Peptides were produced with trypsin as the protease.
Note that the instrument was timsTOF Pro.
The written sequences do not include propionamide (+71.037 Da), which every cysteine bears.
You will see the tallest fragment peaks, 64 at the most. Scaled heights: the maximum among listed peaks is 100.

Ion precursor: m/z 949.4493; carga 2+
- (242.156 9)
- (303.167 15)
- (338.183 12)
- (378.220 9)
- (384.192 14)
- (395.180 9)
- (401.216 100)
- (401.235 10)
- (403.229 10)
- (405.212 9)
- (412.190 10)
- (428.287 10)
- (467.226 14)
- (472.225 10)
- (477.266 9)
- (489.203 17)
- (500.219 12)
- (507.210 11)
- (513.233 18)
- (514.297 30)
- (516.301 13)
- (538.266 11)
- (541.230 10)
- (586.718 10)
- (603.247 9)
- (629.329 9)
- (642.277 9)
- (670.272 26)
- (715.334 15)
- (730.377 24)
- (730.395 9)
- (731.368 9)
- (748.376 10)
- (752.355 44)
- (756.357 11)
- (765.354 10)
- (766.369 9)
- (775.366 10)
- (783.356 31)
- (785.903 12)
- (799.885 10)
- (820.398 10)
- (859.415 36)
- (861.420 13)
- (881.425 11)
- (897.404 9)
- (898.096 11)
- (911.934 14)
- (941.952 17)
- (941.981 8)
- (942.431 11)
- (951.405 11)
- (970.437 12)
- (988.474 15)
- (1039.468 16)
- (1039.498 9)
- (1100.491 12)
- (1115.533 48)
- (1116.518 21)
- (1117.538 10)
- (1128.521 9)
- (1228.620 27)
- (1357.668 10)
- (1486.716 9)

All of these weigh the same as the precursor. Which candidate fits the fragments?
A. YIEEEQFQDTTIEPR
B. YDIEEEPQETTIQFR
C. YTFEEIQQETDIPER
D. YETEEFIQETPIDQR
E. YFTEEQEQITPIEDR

C

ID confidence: very high
Assignments:
401.216,y3
514.297,y4
629.329,y5
730.377,y6
859.415,y7
1115.533,y9
1228.620,y10
1357.668,y11
1486.716,y12
412.190,b3
541.230,b4
670.272,b5
783.356,b6
1039.468,b8
970.437,y8-NH3
765.354,b6-H2O
384.192,a3
513.233,a4
642.277,a5
507.210,internal TFEE